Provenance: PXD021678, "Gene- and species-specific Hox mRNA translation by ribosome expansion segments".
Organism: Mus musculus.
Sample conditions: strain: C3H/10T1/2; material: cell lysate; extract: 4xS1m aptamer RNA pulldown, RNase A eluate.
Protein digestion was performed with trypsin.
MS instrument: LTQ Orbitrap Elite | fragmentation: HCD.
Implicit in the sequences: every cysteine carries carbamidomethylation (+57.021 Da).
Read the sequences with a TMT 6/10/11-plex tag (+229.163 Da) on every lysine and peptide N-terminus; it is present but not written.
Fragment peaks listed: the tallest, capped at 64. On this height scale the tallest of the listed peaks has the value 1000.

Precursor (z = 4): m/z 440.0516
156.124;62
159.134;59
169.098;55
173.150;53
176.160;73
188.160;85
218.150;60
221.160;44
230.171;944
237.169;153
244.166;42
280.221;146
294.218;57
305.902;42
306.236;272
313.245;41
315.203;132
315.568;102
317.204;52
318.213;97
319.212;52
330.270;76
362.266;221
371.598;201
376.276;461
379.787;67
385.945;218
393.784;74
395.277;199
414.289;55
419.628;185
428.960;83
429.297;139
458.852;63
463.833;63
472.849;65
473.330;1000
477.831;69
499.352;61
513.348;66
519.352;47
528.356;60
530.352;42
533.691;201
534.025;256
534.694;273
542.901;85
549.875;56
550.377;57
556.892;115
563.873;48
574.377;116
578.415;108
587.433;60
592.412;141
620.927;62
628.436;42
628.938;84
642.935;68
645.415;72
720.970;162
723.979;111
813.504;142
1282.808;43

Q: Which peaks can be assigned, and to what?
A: 376.276 = y1+, 473.330 = y2+, 237.169 = y2++, 574.377 = y3+, 645.415 = y4+, 813.504 = y6+, 587.433 = b1+, 294.218 = b1++, 472.849 = b2++, 315.568 = b2+++, 556.892 = b4++, 371.598 = b4+++, 592.412 = b5++, 395.277 = b5+++, 642.935 = b6++, 428.960 = b6+++, 230.171 = tag ion

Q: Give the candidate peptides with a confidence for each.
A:
* KKPAATPK, probability 0.99